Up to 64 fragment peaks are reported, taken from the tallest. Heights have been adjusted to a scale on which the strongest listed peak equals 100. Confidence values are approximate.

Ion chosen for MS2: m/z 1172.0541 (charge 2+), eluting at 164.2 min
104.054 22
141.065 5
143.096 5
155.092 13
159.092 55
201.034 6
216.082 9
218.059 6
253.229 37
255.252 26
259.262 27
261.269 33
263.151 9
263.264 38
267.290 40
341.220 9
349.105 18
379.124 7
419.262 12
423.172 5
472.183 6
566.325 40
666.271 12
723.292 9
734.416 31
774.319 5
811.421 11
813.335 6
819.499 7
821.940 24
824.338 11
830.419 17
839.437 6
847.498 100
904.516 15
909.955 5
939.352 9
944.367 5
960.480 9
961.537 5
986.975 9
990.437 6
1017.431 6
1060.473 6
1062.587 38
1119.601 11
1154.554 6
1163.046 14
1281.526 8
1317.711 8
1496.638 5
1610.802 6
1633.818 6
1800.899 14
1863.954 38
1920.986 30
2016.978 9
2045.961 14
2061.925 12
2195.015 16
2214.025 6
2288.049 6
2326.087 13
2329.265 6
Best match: (+304.21)-NFPAIGGTGPTSDTGWGC(+57.02)ML [99%]
Theoretical neutral mass: 2342.0996 Da
Matched intensity: 44%
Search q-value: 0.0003
Termini: one end was not made by the enzyme
Order taken from the database: P3-A4, P10-T11, W16-G17, C18-L20
Identified fragments:
423.172  y3 +C(+57.02)ML
666.271  y5 +WG
723.292  y6 +G
824.338  y7 +T
939.352  y8 +D
1281.526  y12
1496.638  y15 +GGT
419.262  b1 +(+304.21)-N
566.325  b2 +F
734.416  b4 +PA
847.498  b5 +I
904.516  b6 +G
961.537  b7 +G
1062.587  b8 +T
1119.601  b9 +G
1317.711  b11 +PT
2195.015  b19-NH3
819.499  a5
1163.046  precursor-H2O(2+)
218.059  internal GC(+57.02)
104.054  immonium M
159.092  immonium W

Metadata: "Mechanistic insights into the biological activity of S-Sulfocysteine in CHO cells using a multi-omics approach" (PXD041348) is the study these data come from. Material from Cricetulus griseus was analysed. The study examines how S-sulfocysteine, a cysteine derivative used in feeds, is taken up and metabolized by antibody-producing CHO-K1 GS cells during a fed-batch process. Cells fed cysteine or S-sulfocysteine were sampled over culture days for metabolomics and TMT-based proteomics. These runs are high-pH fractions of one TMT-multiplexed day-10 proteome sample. Sample details: run type: fraction series; strain: CHO-K1 GS; material: cells; extract: tryptic peptides, high pH reversed-phase fraction; fraction: fraction 3. Digest: trypsin. MS instrument: timsTOF Pro.